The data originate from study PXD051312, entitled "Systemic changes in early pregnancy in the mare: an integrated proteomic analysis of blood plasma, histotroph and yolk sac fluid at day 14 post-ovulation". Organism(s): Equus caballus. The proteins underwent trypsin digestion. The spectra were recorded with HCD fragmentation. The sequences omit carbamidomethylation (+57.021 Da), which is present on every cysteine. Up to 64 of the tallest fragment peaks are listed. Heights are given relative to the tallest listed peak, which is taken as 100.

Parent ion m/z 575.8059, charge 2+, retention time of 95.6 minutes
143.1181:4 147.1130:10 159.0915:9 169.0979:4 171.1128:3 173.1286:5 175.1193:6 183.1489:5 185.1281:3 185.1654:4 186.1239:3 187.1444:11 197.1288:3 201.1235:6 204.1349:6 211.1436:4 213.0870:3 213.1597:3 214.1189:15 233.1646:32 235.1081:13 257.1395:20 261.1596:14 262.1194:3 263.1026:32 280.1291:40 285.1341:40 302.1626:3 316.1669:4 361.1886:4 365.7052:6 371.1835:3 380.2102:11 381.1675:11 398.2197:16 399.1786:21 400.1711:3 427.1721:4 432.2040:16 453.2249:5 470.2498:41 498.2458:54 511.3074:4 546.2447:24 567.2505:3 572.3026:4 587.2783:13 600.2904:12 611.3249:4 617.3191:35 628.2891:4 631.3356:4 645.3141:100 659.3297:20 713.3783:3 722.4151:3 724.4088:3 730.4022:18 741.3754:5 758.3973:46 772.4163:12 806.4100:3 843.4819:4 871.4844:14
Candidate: VNFHFILFN, very high, 98%
Mods: none
Calculated mass: 1149.5971 Da
Bonds covered: 6 of 8
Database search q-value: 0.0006
Protein match: Ubiquitin carboxyl-terminal hydrolase isozyme L1 (UCHL1, Q9GM50)
Order not fixed by the main ion series: V1-N2, F8-N9
What each peak is: 645.3141 -> b5 | 498.2458 -> b4 | 758.3973 -> b6 | 470.2498 -> a4 | 280.1291 -> y2 | 617.3191 -> a5 | 263.1026 -> y2-NH3 | 546.2447 -> internal NFHF | 399.1786 -> internal NFH | 730.4022 -> a6 | 398.2197 -> internal HFI | 432.2040 -> internal FHF | 214.1189 -> b2 | 871.4844 -> b7 | 741.3754 -> b6-NH3 | 843.4819 -> a7 | 628.2891 -> b5-NH3 | 361.1886 -> b3 | 262.1194 -> y2-H2O | 186.1239 -> a2